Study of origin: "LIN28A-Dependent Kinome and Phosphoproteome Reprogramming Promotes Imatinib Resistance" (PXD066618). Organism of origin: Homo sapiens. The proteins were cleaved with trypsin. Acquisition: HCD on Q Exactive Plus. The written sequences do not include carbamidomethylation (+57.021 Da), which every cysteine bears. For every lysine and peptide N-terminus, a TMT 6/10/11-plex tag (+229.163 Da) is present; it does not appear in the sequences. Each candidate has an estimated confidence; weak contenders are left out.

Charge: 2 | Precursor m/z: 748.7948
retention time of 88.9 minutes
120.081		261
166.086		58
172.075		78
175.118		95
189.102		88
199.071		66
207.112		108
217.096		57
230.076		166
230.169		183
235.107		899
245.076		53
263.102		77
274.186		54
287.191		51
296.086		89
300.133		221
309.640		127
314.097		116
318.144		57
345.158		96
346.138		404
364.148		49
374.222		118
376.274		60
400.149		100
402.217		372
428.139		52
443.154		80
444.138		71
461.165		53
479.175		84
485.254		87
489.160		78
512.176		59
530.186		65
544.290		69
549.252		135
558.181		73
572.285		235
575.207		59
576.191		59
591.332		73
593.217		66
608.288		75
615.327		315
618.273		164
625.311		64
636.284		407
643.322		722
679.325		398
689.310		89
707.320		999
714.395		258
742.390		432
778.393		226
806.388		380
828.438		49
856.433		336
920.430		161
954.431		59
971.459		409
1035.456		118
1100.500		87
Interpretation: GDM(+15.99)SAVNDES(+79.97)F (confident, 99%)
Formula: C55[13C]4H91N13[15N]O27PS
Share of listed intensity explained: 68%
Backbone bonds with an ion: 9 of 10
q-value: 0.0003
Source protein: RING1 and YY1-binding protein (RYBP, Q8N488)
Location: 218-228
Observed mass: 1495.575 Da
Order not shown by the fragments: E9-S10
Fragment annotation:
ion	m/z
immonium F	120.081
y1+	166.086
tag ion	230.169
y2-H3PO4+	235.107
b1+	287.191
y3-H3PO4+	364.148
a2+	374.222
b2+	402.217
y4-H3PO4+	479.175
b3-CH4SO+	485.254
b3+	549.252
b4-CH4SO+	572.285
y5-H3PO4+	593.217
a4+	608.288
b4-H2O+	618.273
b4+	636.284
b5-CH4SO+	643.322
a5+	679.325
b5-H2O+	689.310
b5+	707.320
b6-CH4SO+	742.390
a6+	778.393
b6+	806.388
b7-CH4SO+	856.433
b7+	920.430
b8-CH4SO+	971.459
b8+	1035.456
b9-CH4SO+	1100.500